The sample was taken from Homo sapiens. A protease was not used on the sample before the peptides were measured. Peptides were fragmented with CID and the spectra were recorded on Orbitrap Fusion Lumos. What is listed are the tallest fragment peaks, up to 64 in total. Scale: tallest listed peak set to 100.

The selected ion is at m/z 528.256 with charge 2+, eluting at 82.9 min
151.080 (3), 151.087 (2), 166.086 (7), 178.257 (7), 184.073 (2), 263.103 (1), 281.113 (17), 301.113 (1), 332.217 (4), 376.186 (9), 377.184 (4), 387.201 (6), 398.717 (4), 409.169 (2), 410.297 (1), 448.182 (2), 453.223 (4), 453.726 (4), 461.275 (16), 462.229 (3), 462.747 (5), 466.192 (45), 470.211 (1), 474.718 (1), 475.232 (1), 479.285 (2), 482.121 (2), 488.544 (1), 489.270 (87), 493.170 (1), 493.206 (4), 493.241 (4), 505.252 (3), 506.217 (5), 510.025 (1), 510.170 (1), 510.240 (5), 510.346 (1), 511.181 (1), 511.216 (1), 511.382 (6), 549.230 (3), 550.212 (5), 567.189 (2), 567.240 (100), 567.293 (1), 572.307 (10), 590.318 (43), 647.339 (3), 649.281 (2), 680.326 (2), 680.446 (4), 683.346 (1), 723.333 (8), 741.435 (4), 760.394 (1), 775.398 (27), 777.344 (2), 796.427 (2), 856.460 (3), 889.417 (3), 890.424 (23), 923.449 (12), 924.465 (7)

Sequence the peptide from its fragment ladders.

The uncharged mass of the precursor at m/z 528.256 (2+) is 1054.497 Da.

y series | from C-terminus | start H2O + H+ (19.018):
y1 166.086: +147.068 = F
y2 281.113: +115.027 = D
y3 409.169: +128.056 = Q
y4 466.192: +57.023 = G
y5 567.240: +101.048 = T
y6 680.326: +113.086 = L/I
What remains between the final y ion and the whole peptide (MH+)? 375.18 = residues not identified by this step

The b ions, taken from the N-terminus, build up from a proton (1.007):
b(n) 376.186: +375.179 = residues not identified by this step
b(n) 489.270: +113.084 = L/I
b(n) 590.318: +101.048 = T
b(n) 647.339: +57.021 = G
b(n) 775.398: +128.059 = Q
b(n) 890.424: +115.026 = D
From the end of the b ladder to the whole peptide (MH+, less water): 147.07 = F

So far the sequence reads [375.179]LTGQDF, with masses in place of the unread parts. Each L may be isoleucine.

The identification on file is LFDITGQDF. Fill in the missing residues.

Gap 375.179 -> LFD (375.179)
Its calculated mass is 1054.497 Da, and the precursor gives 1054.497.

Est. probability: 0.99
Peak assignments: 567.240 y5+ | 489.270 b4+ | 466.192 y4+ | 590.318 b5+ | 775.398 b7+ | 890.424 b8+ | 281.113 y2+ | 461.275 a4+ | 572.307 b5-H2O+ | 376.186 b3+ | 166.086 y1+ | 550.212 y5-NH3+ | 549.230 y5-H2O+ | 647.339 b6+ | 409.169 y3+ | 680.326 y6+ | 777.344 y7-H2O+ | 448.182 y4-H2O+ | 263.103 y2-H2O+ | 301.113 internal GQD
Another precursor seems to contribute: IYPDSFTVL (2+, m/z 527.78): 332.217 y3+ | 479.285 y4+ | 723.333 b6+ | 923.449 b8+